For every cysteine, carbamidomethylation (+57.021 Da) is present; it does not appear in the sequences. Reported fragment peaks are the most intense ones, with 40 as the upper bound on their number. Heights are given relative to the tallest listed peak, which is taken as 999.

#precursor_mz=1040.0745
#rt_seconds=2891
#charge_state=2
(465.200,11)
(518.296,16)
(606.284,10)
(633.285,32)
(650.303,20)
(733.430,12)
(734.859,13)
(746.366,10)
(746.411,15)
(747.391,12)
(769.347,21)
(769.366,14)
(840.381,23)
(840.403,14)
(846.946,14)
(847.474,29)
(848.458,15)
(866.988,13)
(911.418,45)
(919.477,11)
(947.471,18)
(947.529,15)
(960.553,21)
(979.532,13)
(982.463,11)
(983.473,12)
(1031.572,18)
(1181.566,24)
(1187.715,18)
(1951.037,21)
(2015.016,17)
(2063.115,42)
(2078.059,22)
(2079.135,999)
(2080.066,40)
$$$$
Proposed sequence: VSYTEAIEILLNSKENKK (60%)
Peak identities: 518.296 y4+; 633.285 b6-H2O+; 733.430 y6+; 746.366 b7-H2O+; 847.474 y7+; 960.553 y8+; 1031.572 parent-NH3++; 2079.135 parent+

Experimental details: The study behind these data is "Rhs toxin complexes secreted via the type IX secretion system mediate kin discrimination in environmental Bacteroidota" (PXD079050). Biological source: Chryseobacterium nematophagum. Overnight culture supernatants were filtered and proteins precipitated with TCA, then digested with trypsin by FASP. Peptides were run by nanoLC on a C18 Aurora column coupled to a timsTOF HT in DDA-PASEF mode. Experimental condition: material: culture supernatant (secreted proteins); time: overnight culture; extract: TCA precipitation. Proteins were proteolysed with trypsin. MS used: timsTOF HT.